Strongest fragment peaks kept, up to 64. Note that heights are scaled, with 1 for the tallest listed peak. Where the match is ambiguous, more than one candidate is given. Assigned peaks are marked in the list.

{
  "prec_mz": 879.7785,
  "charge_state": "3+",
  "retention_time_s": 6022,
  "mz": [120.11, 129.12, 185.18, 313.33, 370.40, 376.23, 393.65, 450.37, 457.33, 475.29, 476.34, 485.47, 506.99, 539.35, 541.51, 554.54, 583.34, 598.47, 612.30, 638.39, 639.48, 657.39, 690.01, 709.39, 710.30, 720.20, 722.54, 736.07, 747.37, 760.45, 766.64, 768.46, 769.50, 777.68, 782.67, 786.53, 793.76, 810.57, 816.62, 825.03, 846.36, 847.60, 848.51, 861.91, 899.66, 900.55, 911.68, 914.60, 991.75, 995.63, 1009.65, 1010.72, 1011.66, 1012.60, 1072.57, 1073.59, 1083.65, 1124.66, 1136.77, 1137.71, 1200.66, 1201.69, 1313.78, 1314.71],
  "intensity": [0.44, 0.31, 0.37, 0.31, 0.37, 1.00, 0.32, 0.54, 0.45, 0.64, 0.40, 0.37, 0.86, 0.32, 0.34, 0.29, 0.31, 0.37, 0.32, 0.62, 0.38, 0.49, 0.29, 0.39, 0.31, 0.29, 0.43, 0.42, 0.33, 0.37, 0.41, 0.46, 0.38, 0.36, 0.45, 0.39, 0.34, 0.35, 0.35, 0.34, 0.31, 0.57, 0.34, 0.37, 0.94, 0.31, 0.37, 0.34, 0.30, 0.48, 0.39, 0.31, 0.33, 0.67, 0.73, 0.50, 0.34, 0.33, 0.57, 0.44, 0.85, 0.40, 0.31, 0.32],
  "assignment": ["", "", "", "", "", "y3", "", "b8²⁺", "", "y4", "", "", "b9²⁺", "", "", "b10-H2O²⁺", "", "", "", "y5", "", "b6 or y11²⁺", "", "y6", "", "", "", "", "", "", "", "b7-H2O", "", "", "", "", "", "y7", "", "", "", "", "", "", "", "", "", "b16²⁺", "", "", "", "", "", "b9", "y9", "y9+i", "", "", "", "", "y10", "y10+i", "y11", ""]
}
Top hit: QDKDVAELLLAQLQDM[Oxidation]TAYVSNR
ID confidence: 0.99
Mods: oxidation on M16
Calculated mass: 2636.3116 Da
From protein: Uncharacterized protein (TGME49_293540, A0A125YQW3)
Organism: Toxoplasma gondii
Observed mass: 2636.314 Da

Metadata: Biological source: Toxoplasma gondii. Protein digestion was performed with trypsin. For these measurements the instrument was Orbitrap Eclipse. MS2 resolution: low (0.5 m/z tolerance).